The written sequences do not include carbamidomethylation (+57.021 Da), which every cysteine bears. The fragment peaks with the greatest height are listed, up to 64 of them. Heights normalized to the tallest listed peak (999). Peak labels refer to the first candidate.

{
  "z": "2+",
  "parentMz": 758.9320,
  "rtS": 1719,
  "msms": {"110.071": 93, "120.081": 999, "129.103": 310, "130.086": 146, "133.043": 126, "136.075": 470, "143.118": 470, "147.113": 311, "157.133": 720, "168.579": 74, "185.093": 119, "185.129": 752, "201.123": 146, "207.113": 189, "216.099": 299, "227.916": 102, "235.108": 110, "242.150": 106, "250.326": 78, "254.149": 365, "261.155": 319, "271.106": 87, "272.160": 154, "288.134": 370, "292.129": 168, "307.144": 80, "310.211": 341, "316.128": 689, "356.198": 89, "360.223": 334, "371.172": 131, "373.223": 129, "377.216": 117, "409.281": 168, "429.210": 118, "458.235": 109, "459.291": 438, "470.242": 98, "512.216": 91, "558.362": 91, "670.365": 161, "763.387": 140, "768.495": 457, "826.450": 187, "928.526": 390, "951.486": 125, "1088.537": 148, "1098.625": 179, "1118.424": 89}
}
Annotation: 147.113: y1; 261.155: y2; 360.223: y3; 459.291: y4; 558.362: y5; 768.495: y7; 928.526: y8; 1098.625: y10; 185.129: b2; 272.160: b3; 129.103: y1-H2O; 130.086: y1-NH3; 254.149: b3-H2O; 458.235: b5-H2O; 157.133: a2; 201.123: int LS; 207.113: int SF-CO; 235.108: int SF; 292.129: int SFG; 310.211: int PIV; 371.172: int ICP; 409.281: int PIVV; 470.242: int CPIV; 120.081: imm F; 133.043: imm C(cam)
First choice: ALSFGICPIVVVNK, very strong
Mods: only the fixed ones | Backbone bonds with an ion: 10 of 13 | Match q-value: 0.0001 | Protein match: Large ribosomal subunit assembly factor BipA (bipA, O25225) | Precursor neutral mass: 1515.849 Da

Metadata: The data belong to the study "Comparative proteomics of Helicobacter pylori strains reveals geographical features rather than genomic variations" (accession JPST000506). Conditions of this sample: organism: Helicobacter pylori. Proteins were cut into peptides with trypsin.